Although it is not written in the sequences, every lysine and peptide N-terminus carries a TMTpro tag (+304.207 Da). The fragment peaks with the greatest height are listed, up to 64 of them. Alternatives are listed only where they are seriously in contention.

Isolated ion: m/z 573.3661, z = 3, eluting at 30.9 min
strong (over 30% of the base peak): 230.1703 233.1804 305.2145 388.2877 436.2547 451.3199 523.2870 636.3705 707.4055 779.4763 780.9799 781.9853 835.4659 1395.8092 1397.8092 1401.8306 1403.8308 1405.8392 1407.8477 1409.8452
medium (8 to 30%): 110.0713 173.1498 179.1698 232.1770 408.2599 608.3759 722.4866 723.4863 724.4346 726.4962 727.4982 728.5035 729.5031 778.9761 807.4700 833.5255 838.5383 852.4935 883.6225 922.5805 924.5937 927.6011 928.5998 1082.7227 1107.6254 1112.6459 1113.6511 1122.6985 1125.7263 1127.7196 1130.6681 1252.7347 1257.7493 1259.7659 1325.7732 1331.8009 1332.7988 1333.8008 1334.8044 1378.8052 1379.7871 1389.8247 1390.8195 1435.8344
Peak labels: 451.3199 y1 +K, 883.6225 y2 +K, 1082.7227 y4 +AQ, 436.2547 b1 +M, 523.2870 b2 +S, 636.3705 b3 +L, 707.4055 b4 +A, 835.4659 b5 +Q, 408.2599 a1, 608.3759 a3, 807.4700 a5, 305.2145 intact tag
Sequence: MSLAQKK (confidence 0.99)
PTMs: only the fixed ones
Error: +1.3 ppm
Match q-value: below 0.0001
Neutral mass: 1717.076 Da
Stretches of unproven order: none

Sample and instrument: Taxon: Homo sapiens. Conditions of this sample: strain: LNCaP; material: nuclear lysate. Peptides were generated by digestion with trypsin. The mass spectrometer used was Orbitrap Exploris 480, with HCD as the fragmentation method.